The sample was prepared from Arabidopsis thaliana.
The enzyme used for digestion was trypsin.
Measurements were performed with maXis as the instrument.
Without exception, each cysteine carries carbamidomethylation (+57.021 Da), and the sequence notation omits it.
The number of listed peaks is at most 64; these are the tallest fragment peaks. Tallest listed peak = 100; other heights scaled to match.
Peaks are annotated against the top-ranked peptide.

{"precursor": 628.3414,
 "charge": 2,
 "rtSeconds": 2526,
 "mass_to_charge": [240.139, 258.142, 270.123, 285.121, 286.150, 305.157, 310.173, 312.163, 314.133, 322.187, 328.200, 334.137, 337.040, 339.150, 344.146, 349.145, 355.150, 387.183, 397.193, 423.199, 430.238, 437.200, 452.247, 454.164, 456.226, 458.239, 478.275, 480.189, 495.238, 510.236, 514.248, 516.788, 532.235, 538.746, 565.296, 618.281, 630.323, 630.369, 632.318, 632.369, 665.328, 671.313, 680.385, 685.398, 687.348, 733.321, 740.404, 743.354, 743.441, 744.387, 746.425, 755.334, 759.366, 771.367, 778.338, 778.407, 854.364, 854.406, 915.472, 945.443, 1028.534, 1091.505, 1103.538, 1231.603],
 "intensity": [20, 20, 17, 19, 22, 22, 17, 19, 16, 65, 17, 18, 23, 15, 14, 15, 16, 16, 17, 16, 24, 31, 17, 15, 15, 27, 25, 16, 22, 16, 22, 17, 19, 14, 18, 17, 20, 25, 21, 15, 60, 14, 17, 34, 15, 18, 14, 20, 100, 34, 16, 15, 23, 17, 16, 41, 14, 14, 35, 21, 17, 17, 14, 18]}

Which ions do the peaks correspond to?
322.187: y2 +FR, 665.328: y5 +VED, 778.407: y6 +L, 915.472: y7 +H, 458.239: y7(2+), 1028.534: y8 +L, 478.275: b4, 305.157: y2-NH3, 344.146: int(VED)

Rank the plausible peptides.
LNLHLVEDFR
Estimated confidence: 99%
Not ruled out: n/a

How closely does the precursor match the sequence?
The calculated value is m/z 628.3433, and the resulting error is -3.0 ppm.

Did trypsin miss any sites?
It has none.

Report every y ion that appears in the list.
y2, y5, y6, y7 and y8.

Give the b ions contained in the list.
b4.